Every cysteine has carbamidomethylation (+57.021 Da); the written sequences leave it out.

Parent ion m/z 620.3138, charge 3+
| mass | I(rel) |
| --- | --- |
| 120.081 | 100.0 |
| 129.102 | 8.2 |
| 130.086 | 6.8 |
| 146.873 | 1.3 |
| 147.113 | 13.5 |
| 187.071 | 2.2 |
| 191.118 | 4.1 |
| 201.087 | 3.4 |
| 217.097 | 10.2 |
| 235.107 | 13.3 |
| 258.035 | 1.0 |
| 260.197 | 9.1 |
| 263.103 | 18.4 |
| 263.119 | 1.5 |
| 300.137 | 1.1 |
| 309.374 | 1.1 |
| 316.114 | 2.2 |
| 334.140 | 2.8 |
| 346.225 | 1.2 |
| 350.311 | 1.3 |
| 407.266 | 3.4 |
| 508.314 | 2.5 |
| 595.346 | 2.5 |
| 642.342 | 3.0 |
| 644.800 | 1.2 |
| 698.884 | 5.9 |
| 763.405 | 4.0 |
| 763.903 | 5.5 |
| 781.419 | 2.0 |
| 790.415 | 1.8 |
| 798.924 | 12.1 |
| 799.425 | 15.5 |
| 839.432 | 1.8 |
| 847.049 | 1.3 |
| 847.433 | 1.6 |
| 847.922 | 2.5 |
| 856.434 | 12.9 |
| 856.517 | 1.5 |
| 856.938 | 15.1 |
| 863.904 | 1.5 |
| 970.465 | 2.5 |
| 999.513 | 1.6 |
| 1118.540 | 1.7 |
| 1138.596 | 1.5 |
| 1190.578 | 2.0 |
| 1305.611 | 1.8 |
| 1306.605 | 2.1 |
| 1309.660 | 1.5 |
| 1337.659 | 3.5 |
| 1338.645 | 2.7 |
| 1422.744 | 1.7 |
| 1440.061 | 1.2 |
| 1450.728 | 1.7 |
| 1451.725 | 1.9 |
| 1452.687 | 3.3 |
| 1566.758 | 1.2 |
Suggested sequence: FDAEIQRQEFSTFLK
Confidence in the match: 99%
Mods: none
Precursor error: -3.5 ppm
Cleavages seen: 11 of 14
Protein: Biorientation of chromosomes in cell division protein 1-like 1 isoform X1 (LOC113494958, A0A7E5VM79)
Location: 980-994
Organism: Trichoplusia ni
Neutral mass: 1857.920 Da
Peak identities: 147.11: y1, 260.20: y2, 407.27: y3, 508.31: y4, 595.35: y5, 999.51: y8, 642.34: y10++, 698.88: y11++, 763.41: y12++, 798.92: y13++, 856.43: y14++, 263.10: b2, 334.14: b3, 1452.69: b12, 129.10: y1-H2O, 130.09: y1-NH3, 1138.60: y9-NH3, 790.42: y13-NH3++, 847.43: y14-H2O++, 847.92: b14-H2O++, 235.11: a2, 187.07: DA internal, 201.09: AE internal, 316.11: DAE internal, 120.08: imm. F, 763.90: y12++ M+1, 799.43: y13++ M+1, 856.94: y14++ M+1

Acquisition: The sample was sourced from Trichoplusia ni. Experimental condition: strain: High Five cells; material: purified recombinant human UBR4/KCMF1/CALM1 complex with copurified insect proteins; extract: HisTrap affinity and size-exclusion purification. Cleavage enzyme: trypsin. Mass spectrometer: Orbitrap Exploris 480. Fragmentation method: HCD.